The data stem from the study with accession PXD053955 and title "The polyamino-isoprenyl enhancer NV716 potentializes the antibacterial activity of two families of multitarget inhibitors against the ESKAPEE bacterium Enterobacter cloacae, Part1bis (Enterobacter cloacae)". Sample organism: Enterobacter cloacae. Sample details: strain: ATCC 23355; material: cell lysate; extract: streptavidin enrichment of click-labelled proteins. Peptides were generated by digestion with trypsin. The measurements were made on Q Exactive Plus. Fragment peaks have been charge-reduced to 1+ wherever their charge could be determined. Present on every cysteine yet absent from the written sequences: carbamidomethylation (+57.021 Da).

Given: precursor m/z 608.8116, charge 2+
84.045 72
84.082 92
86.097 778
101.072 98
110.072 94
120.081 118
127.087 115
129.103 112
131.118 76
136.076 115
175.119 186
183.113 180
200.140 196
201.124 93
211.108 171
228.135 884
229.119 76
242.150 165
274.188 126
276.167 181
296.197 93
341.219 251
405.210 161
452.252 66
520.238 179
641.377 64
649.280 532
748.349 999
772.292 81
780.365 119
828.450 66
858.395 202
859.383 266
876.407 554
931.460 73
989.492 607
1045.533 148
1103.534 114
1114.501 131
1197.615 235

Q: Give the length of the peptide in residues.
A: Its length is 10 residues.

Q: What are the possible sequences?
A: LNLQVEDETR 99%

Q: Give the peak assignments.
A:
Imm-E-H2O 84.05
Imm-L/I 86.10
Imm-Q 101.07
y1 175.12
a2 200.14
internal VE-CO 201.12
b2-NH3 211.11
b2 228.14
internal VE 229.12
internal LQ 242.15
y2 276.17
b3 341.22
y3 405.21
b4-NH3 452.25
y4 520.24
y5 649.28
y6 748.35
y7-H2O 858.40
y7-NH3 859.38
y7 876.41
y8 989.49
y9 1103.53

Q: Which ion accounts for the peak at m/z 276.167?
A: m/z 276.167 corresponds to y2, i.e. the last 2 residues (TR), charge 1+.

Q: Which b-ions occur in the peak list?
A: b2 and b3.